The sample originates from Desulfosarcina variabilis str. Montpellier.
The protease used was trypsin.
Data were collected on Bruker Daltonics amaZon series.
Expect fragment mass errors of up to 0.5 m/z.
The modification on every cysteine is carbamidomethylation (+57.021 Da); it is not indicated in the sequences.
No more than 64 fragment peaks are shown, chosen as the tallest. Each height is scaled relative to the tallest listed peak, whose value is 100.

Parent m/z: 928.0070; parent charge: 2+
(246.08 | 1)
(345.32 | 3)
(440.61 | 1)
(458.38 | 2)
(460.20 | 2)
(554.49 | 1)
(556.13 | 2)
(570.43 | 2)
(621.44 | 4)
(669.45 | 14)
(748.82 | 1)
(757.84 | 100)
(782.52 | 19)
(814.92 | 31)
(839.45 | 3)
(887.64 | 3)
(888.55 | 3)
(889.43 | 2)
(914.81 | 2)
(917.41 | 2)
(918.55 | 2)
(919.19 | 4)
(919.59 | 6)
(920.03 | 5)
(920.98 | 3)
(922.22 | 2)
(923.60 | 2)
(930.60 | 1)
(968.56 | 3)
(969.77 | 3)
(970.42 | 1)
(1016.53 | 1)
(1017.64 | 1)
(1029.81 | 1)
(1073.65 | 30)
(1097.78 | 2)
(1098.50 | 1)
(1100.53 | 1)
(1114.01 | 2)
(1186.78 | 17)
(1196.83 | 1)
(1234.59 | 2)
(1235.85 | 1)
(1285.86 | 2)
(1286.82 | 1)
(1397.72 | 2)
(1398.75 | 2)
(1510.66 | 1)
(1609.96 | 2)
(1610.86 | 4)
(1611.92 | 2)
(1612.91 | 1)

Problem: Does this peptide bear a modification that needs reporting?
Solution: No reportable modification.

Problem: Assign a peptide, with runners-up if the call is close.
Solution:
1. ILDPMVIGEEHYLVAR (0.99)

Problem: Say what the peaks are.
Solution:
m/z 345.32: y3
m/z 458.38: y4
m/z 570.43: b5
m/z 621.44: y5
m/z 669.45: b6
m/z 757.84: y13++
m/z 782.52: b7
m/z 814.92: y14++
m/z 839.45: b8
m/z 887.64: y7
m/z 919.19: precursor-H2O++
m/z 968.56: b9
m/z 1073.65: y9
m/z 1097.78: b10
m/z 1186.78: y10
m/z 1234.59: b11
m/z 1285.86: y11
m/z 1286.82: y11 isotope
m/z 1397.72: b12
m/z 1609.96: b14
m/z 1610.86: y14-H2O

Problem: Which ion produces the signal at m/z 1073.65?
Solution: That peak, m/z 1073.65, is y9: the last 9 residues (GEEHYLVAR), charge 1+.

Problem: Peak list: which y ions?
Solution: y3, y4, y5, y7, y9, y10, y11, y13 and y14.